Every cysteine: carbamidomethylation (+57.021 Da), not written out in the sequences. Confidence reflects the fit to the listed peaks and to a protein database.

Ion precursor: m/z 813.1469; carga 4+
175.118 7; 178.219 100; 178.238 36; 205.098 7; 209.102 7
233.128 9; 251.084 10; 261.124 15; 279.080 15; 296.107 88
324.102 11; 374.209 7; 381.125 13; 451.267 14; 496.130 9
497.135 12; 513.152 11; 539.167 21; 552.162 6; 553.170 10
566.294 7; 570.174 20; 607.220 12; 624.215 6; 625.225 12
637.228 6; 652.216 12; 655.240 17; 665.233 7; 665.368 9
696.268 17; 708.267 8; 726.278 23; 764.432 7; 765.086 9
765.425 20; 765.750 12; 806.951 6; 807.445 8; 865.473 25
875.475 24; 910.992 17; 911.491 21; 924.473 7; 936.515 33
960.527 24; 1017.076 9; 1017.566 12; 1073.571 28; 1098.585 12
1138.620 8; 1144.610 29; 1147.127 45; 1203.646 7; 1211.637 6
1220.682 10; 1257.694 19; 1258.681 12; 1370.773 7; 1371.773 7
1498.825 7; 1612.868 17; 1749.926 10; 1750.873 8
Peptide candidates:
#1 CYGGDSSTEPYIVAHNQLLAHATVVDLYR | 99%
Modifications: only the fixed ones
Calculated mass: 3248.5561 Da
Matched intensity: 57%
Cleavages seen: 23 of 28
Order not fixed by the main ion series: C1-Y2, G4-D5, S6-T8, L27-Y28
Peak labels: 175.118 y1; 209.102 int. AH; 233.128 int. PY-CO; 261.124 int. PY; 296.107 a2; 324.102 b2; 374.209 y6-NH3++; 381.125 b3; 451.267 y3; 553.170 b5; 566.294 y4; 665.368 y5; 764.432 y6; 765.086 y20+++; 765.425 y20+++ 13C; 806.951 y14++; 865.473 y7; 875.475 y15++; 910.992 y16++; 911.491 y16++ 13C; 936.515 y8; 960.527 y17++; 1017.076 y18++; 1073.571 y9; 1098.585 y19++; 1138.620 y20-NH3++; 1144.610 y10; 1147.127 y20++; 1211.637 y21++; 1257.694 y11; 1370.773 y12; 1371.773 y12 13C; 1498.825 y13; 1612.868 y14; 1749.926 y15

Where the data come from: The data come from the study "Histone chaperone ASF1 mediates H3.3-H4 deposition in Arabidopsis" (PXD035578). The sample analysed here came from Arabidopsis thaliana. The study asks whether the Arabidopsis histone chaperone ASF1 works with the HIRA (H3.3) or CAF-1 (H3.1) deposition pathway. Immunoprecipitation-mass spectrometry of tagged ASF1A and ASF1B from inflorescences identified interacting proteins, alongside genetic, chromatin and transcriptomic analyses of asf1 mutants. Digestion was done with trypsin. Fragment ions were generated by HCD.